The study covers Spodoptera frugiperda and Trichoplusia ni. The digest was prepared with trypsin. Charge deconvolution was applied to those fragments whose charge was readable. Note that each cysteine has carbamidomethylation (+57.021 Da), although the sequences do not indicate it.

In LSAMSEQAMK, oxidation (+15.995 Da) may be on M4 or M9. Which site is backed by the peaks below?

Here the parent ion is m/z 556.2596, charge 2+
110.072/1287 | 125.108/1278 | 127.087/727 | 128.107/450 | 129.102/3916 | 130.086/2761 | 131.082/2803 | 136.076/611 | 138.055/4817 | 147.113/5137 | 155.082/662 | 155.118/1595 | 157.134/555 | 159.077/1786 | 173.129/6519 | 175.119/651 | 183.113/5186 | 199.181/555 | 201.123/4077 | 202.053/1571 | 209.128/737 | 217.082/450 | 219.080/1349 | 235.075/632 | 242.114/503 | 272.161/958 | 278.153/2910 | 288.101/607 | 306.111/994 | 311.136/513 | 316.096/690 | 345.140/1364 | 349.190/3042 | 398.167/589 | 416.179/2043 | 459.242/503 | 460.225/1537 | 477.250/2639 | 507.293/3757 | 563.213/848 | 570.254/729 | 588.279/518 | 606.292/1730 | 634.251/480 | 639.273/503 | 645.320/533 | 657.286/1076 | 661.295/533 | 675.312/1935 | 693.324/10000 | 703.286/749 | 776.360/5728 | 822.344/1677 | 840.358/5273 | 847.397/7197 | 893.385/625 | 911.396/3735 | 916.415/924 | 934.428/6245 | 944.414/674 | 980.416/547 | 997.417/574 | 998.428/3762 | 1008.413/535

M4 is the site: LSAM(ox)SEQAMK. For y2 at 278.153, y3 at 349.190 and y6 at 693.324, M4 gives a match and placement on M9 gives none.

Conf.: very high, 99%
Fragment assignments: 129.102 -> y1-H2O, 130.086 -> y1-NH3, 131.082 -> int(SA-CO), 147.113 -> y1, 159.077 -> int(SA), 173.129 -> a2, 183.113 -> b2-H2O, 201.123 -> b2, 217.082 -> int(SE), 219.080 -> int(AM(ox)), 235.075 -> int(M(ox)S), 272.161 -> b3, 278.153 -> y2, 288.101 -> int(SAM(ox)-H2O), 306.111 -> int(SAM(ox)), 345.140 -> int(SEQ), 349.190 -> y3, 416.179 -> int(SEQA), 460.225 -> y4-NH3, 477.250 -> y4, 588.279 -> y5-H2O, 606.292 -> y5, 675.312 -> y6-H2O, 693.324 -> y6, 776.360 -> y7-CH4SO, 822.344 -> y7-H2O, 840.358 -> y7, 847.397 -> y8-CH4SO, 893.385 -> y8-H2O, 911.396 -> y8, 934.428 -> y9-CH4SO, 980.416 -> y9-H2O, 998.428 -> y9